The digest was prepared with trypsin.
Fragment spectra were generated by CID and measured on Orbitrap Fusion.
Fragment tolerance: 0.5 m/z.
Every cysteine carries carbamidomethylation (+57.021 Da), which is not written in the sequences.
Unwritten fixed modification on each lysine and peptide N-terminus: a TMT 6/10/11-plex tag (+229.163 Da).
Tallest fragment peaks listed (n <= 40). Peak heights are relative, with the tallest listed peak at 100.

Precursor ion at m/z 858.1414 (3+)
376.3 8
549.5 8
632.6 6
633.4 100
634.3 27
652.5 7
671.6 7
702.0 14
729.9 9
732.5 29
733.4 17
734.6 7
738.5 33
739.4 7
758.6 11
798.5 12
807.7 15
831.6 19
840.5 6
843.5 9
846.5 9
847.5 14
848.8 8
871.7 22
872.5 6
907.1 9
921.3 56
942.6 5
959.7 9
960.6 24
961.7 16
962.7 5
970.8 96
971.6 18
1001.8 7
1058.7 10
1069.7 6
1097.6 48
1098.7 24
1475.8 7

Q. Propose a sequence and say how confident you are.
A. VQLYNLHPFGSQQVVPCK
Assignment confidence: very strong, 99%

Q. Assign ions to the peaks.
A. y1 (376.3), b7^2 (549.5), y3 (633.4), y3 13C (634.3), b9^2 (671.6), y4 (732.5), y11^2 (738.5), b12^2 (807.7), y5 (831.6), b5 (847.5), b13^2 (871.7), b14^2 (921.3), y6 (959.7), b6 (960.6), b6 13C (961.7), b15^2 (970.8), y16^2 (1058.7), b7 (1097.6), b7 13C (1098.7), y11 (1475.8)

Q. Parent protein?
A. BLOC-2 complex member HPS3 (HPS3, Q969F9), residues 2 to 19.

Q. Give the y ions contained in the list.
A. y1, y3, y4, y5, y6, y11 and y16.